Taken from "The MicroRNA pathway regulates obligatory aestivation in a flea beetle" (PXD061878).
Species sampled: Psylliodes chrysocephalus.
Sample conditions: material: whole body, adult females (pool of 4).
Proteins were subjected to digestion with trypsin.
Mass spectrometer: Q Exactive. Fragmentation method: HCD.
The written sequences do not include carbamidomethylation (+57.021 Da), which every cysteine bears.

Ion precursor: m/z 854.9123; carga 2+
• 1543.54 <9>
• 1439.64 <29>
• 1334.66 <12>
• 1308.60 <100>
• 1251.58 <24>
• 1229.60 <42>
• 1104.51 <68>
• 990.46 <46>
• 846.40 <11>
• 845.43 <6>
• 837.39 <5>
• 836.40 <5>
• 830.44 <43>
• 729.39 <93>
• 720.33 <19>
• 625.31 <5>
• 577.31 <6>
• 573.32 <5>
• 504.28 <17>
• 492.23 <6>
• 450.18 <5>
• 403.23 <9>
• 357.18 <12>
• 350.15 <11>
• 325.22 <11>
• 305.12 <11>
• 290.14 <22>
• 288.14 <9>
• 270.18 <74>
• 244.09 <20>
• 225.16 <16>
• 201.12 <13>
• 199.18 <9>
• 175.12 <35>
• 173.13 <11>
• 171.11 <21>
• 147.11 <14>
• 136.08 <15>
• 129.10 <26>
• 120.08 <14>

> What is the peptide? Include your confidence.
IGVMGFNCTPQTIDR (prob. 99%)

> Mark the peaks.
m/z 175.12: y1
m/z 290.14: y2
m/z 403.23: y3
m/z 504.28: y4
m/z 729.39: y6
m/z 830.44: y7
m/z 990.46: y8
m/z 1104.51: y9
m/z 1251.58: y10
m/z 1308.60: y11
m/z 1439.64: y12
m/z 720.33: y12^2+
m/z 171.11: b2
m/z 270.18: b3
m/z 846.40: precursor-NH3^2+
m/z 288.14: GVM internal
m/z 450.18: MGFN internal
m/z 120.08: imm F

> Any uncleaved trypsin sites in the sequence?
None were missed.

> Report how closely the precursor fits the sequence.
Computed m/z 854.9109, giving +1.6 ppm error.